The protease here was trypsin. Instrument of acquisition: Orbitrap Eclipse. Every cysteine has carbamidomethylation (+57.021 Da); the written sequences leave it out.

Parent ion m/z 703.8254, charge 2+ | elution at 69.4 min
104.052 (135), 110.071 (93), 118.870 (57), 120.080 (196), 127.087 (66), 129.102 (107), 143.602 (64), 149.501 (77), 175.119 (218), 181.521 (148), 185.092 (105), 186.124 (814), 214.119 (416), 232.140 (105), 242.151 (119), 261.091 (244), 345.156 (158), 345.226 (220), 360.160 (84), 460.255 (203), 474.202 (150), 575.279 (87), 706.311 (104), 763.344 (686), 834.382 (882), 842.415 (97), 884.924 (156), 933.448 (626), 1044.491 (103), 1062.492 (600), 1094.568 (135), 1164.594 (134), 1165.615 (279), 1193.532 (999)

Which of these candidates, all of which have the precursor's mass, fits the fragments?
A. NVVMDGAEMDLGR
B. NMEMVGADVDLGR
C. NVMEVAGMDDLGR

C, that is, NVMEVAGMDDLGR.

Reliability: almost certain
Fragment matches: 175.119 y1 +R, 232.140 y2 +G, 345.226 y3 +L, 460.255 y4 +D, 575.279 y5 +D, 706.311 y6 +M, 763.344 y7 +G, 834.382 y8 +A, 933.448 y9 +V, 1062.492 y10 +E, 1193.532 y11 +M, 214.119 b2 +NV, 345.156 b3 +M, 474.202 b4 +E, 1044.491 y10-18, 186.124 a2, 261.091 int ME, 360.160 int VME, 104.052 immonium M